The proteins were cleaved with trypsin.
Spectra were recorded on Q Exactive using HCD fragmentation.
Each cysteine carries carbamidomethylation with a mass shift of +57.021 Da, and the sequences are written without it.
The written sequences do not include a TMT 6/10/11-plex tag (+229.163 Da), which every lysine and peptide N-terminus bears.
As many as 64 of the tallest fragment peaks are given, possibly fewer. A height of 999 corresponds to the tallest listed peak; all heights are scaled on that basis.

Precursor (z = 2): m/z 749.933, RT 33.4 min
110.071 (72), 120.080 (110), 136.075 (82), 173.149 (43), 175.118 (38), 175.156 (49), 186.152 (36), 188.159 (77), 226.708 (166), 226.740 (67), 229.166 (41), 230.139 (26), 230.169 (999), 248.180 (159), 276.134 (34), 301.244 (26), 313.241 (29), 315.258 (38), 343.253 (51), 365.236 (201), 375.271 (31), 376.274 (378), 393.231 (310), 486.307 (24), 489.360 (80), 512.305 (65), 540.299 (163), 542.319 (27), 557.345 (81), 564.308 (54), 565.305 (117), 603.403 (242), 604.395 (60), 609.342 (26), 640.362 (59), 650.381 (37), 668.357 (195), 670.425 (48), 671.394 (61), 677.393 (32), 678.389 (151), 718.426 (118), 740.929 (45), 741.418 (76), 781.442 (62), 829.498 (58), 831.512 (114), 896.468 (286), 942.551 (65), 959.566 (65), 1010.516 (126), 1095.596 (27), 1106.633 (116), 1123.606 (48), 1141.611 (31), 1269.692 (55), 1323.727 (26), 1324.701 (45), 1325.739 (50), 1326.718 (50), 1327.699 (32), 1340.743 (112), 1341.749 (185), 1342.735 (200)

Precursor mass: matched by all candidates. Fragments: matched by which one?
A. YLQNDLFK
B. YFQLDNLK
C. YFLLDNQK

Choice B, YFQLDNLK. In terms of matched b and y ions, the counts are 4 for A, 14 for B and 6 for C.

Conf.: 99%
Ion assignments: 120.080 imm(F); 136.075 imm(Y); 230.169 tag ion; 276.134 internal FQ; 365.236 a(1)+; 376.274 y(1)+; 393.231 b(1)+; 489.360 y(2)+; 512.305 a(2)+; 540.299 b(2)+; 603.403 y(3)+; 640.362 a(3)+; 668.357 b(3)+; 718.426 y(4)+; 740.929 precursor-H2O++; 741.418 precursor-NH3++; 781.442 b(4)+; 831.512 y(5)+; 896.468 b(5)+; 942.551 y(6)-NH3+; 959.566 y(6)+; 1010.516 b(6)+; 1095.596 a(7)+; 1106.633 y(7)+; 1123.606 b(7)+